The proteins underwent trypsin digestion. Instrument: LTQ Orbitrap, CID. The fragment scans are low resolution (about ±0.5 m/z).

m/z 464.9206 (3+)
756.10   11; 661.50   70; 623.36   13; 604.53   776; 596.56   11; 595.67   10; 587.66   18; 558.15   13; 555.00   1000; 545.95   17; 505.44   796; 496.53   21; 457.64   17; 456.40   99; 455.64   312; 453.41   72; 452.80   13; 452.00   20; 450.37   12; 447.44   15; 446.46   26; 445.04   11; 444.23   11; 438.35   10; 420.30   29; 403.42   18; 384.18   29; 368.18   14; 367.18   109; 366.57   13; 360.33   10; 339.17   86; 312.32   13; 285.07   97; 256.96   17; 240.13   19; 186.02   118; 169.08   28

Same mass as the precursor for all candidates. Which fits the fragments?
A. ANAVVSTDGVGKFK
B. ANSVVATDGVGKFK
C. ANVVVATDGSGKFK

C fits best. b and y ions matched: 7 for A, 5 for B and 12 for C.

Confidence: very high
Assignments: 169.08 [b2-NH3+], 186.02 [b2+], 285.07 [b3+], 367.18 [b4-NH3+], 368.18 [b4-NH3+ iso1], 384.18 [b4+], 420.30 [y8++], 455.64 [y9++], 505.44 [y10++], 555.00 [y11++], 604.53 [y12++], 661.50 [y13++]